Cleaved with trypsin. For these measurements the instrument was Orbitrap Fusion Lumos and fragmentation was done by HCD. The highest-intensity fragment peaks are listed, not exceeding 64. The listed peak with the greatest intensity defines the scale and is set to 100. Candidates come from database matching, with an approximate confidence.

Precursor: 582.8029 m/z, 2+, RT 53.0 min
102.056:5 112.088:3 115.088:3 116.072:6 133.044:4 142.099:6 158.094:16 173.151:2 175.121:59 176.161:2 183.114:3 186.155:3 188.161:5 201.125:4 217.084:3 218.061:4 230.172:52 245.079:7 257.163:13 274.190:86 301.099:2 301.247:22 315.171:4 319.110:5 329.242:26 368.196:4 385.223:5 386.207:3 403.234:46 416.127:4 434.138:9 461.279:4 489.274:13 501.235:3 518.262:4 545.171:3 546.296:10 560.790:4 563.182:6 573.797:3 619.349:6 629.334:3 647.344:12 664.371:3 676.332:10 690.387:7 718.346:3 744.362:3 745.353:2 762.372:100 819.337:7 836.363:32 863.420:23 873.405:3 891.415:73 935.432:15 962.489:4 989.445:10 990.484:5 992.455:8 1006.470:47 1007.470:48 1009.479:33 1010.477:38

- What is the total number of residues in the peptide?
  8 residues in total.

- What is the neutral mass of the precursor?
  In daltons, 1163.591, from (m/z − 1.00728) × 2.

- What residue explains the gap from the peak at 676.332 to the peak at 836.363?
  The two peaks differ by 160.031; this matches cysteine (C) with carbamidomethylation, residue mass 160.031.

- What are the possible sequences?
  [+229.1629]-VC[+57.0215]GTDEVR, 0.99

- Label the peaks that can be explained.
  762.372,b5
274.190,y2
891.415,b6
175.121,y1
230.172,intact tag
403.234,y3
836.363,y7
329.242,b1
863.420,a6
301.247,a1
158.094,y1-NH3
489.274,b2
257.163,y2-NH3
647.344,b4
676.332,y6
546.296,b3
434.138,internal-C[+57.0215]GTD
245.079,internal-DE
819.337,y7-NH3
619.349,a4
990.484,b7
385.223,y3-H2O
319.110,internal-C[+57.0215]GT
102.056,imm(E)
461.279,a2
962.489,a7
218.061,internal-C[+57.0215]G
133.044,imm(C(cam))
518.262,y4
573.797,prec-H2O++
501.235,y4-NH3
112.088,imm(R-NH3)
629.334,b4-H2O
217.084,internal-TD
744.362,b5-H2O
386.207,y3-NH3
873.405,b6-H2O
301.099,internal-C[+57.0215]GT-H2O

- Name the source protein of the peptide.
  D-alanyl carrier protein (dltC, B8FZF2), residues 12 to 19.

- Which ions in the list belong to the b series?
  b1, b2, b3, b4, b5, b6 and b7.

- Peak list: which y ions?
  y1, y2, y3, y4, y6 and y7.